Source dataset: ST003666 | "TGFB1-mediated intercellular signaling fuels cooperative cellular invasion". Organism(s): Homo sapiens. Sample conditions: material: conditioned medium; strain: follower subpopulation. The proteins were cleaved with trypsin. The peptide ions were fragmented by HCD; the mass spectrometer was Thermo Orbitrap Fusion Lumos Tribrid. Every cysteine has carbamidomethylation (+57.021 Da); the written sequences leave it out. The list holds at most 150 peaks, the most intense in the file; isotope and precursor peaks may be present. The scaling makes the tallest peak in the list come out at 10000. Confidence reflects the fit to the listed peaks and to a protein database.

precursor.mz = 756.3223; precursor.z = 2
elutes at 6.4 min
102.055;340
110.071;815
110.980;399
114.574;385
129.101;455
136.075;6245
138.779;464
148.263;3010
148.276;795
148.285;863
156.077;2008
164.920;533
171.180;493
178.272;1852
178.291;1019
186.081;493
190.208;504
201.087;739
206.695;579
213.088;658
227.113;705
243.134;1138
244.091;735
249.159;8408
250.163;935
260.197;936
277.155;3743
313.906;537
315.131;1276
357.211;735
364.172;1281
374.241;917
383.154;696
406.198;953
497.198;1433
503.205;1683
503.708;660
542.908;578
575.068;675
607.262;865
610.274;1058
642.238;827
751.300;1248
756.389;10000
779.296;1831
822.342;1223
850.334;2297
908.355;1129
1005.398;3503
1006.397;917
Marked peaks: 156.077 y1, 227.113 y2, 364.172 y3, 607.262 y5, 908.355 y8, 1005.398 y9, 503.205 y9(2+), 277.155 b2, 406.198 b3, 249.159 a2, 243.134 int(LE), 244.091 int(EN), 642.238 int(PGDENE), 102.055 imm. E, 110.071 imm. H, 136.075 imm. Y, 250.163 a2+i, 503.708 y9(2+)+i, 1006.397 y9+i
Call: YLETPGDENEHAH, probability 0.99
PTMs: none
Intensity explained: 49%
Backbone bonds with an ion: 8 of 12
Taxon: Homo sapiens
Observed mass: 1510.630 Da
Residues whose order the peaks leave open: Y1-L2, G6-E8, N9-E10